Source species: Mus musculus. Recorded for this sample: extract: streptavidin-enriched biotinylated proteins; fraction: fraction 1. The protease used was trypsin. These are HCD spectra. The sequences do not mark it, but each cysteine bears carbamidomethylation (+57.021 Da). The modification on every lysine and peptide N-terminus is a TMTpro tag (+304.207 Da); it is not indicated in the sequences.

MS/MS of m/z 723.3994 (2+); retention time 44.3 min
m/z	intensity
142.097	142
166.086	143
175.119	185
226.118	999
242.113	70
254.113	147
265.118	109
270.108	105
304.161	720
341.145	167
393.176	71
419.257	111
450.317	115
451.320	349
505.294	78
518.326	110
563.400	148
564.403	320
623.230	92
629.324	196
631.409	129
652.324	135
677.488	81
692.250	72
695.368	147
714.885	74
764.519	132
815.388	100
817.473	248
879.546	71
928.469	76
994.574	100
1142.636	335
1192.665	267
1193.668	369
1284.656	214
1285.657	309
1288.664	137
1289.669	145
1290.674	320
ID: NVIGEPIDER, confident
Formula: C56[13C]7H105N15[15N]2O21
Calculated monoisotopic mass: 1444.7846 Da
Intensity explained: 29%
Organism: Mus musculus
Precursor neutral mass: 1444.784 Da
Peptide ends: one end was not made by the enzyme
Stretches of unproven order: G4-E5, P6-D8
Matched peaks:
142.097	142	unassigned
166.086	143	unassigned
175.119	185	y_1+
226.118	999	unassigned
242.113	70	unassigned
254.113	147	unassigned
265.118	109	unassigned
270.108	105	unassigned
304.161	720	y_2+
341.145	167	unassigned
393.176	71	unassigned
419.257	111	b_1+
450.317	115	unassigned
451.320	349	unassigned
505.294	78	unassigned
518.326	110	b_2+
563.400	148	unassigned
564.403	320	unassigned
623.230	92	unassigned
629.324	196	y_5+
631.409	129	b_3+
652.324	135	unassigned
677.488	81	unassigned
692.250	72	unassigned
695.368	147	unassigned
714.885	74	parent-NH3++
764.519	132	unassigned
815.388	100	y_7+
817.473	248	b_5+
879.546	71	unassigned
928.469	76	y_8+
994.574	100	unassigned
1142.636	335	b_8+
1192.665	267	unassigned
1193.668	369	unassigned
1284.656	214	unassigned
1285.657	309	unassigned
1288.664	137	unassigned
1289.669	145	unassigned
1290.674	320	unassigned